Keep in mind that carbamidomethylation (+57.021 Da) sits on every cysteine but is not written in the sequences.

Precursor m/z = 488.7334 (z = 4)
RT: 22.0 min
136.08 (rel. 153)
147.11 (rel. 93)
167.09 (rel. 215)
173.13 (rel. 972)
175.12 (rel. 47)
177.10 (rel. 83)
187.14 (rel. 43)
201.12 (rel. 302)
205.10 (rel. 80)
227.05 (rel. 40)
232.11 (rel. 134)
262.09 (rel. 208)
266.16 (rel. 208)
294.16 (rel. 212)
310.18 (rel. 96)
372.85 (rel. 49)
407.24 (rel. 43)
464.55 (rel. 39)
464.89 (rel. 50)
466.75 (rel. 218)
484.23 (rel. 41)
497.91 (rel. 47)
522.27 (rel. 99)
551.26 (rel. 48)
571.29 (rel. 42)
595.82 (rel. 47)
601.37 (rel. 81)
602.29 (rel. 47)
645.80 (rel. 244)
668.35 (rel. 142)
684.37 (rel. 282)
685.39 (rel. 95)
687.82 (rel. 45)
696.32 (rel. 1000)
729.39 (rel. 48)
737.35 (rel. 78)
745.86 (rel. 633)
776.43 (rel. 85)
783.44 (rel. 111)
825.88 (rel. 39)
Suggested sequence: SLTCVTSSHWDRPYSR
Certainty: 0.99
Mods: only the fixed ones
Chemical formula: C83H126N26O27S
Precursor error: +2.0 ppm
Organism: Homo sapiens
Precursor neutral mass: 1950.904 Da
Order taken from the database: S1-L2, T3-C4, H9-S15
Labelled peaks:
* 696.32 = y11++
* 173.13 = a2
* 745.86 = y12++
* 201.12 = b2
* 645.80 = y10++
* 262.09 = TC internal
* 136.08 = immonium Y
* 464.89 = y11+++ iso1
* 372.85 = y8+++
* 175.12 = y1
* 602.29 = y9++
* 484.23 = prec-H2O++++
* 464.55 = y11+++

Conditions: Species: Homo sapiens. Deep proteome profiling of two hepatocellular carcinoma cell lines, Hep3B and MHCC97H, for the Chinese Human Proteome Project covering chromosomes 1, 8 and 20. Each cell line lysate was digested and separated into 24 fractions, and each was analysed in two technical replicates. Experimental condition: run type: fraction series; strain: Hep3B; material: cells; health: hepatocellular carcinoma; method: Q Exactive, data-dependent LC-MS/MS; fraction: fraction 8. These are HCD spectra.